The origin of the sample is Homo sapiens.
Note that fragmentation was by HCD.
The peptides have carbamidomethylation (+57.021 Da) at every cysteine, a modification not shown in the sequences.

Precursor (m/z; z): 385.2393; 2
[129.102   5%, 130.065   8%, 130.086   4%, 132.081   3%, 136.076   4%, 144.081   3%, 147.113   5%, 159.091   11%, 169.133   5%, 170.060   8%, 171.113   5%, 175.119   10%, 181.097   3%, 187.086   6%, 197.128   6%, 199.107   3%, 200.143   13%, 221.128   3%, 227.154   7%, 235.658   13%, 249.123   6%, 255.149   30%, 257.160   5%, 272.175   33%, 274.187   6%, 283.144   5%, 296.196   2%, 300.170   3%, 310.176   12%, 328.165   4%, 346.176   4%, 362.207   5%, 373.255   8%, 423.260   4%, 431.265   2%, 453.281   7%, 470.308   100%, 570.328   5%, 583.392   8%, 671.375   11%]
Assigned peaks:
| m/z | ion |
|---|---|
| 159.091 | immonium W |
| 169.133 | int. PV-CO |
| 175.119 | y1+ |
| 197.128 | int. PV |
| 235.658 | y4++ |
| 257.160 | y2-NH3+ |
| 272.175 | a2+ |
| 274.187 | y2+ |
| 296.196 | int. PVV |
| 300.170 | b2+ |
| 373.255 | y3+ |
| 453.281 | y4-NH3+ |
| 470.308 | y4+ |
| 583.392 | y5+ |
Candidate: WLPVVR (almost certain)
Modifications: none
Monoisotopic mass: 768.4646 Da
Error: -0.8 ppm
Share of listed intensity explained: 56%
Bond coverage: 5 of 5
Measured neutral mass: 768.464 Da
Order not fixed by the main ion series: none